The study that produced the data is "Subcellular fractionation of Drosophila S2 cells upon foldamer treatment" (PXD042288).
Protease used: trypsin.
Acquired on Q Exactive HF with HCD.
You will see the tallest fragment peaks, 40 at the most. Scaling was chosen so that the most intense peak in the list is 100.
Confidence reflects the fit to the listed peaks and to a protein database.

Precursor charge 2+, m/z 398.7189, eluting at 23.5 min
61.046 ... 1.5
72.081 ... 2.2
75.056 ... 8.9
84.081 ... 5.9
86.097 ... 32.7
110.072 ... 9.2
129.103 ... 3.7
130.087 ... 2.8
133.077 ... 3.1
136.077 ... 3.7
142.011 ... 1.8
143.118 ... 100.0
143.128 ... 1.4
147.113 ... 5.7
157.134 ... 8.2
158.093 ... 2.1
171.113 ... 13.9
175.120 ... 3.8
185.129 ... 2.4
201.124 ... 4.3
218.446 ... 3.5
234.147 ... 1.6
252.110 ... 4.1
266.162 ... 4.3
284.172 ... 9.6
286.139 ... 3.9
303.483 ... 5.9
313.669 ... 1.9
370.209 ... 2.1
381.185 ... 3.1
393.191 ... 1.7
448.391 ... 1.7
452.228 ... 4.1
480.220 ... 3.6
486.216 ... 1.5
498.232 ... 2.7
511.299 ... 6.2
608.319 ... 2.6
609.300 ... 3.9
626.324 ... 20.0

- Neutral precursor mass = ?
  Applying (m/z − 1.00728) × 2 yields 795.423 Da.

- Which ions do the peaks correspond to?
  84.081 = immonium K-NH3, 86.097 = immonium L/I, 110.072 = immonium H, 129.103 = y1-H2O, 130.087 = y1-NH3, 143.118 = a2, 147.113 = y1, 171.113 = b2, 252.110 = int NH, 266.162 = y2-H2O, 284.172 = y2, 286.139 = b3, 313.669 = y5++, 370.209 = y6++, 381.185 = y3-NH3, 480.220 = int DINH, 511.299 = y4, 608.319 = y5-H2O, 609.300 = y5-NH3, 626.324 = y5

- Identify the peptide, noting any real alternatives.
  GIDINHK
Assignment confidence: high, 98%
Also possible: n/a

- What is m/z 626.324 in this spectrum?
  m/z 626.324 represents y5, namely the last 5 residues (DINHK), charge 1+.

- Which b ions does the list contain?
  b2 and b3.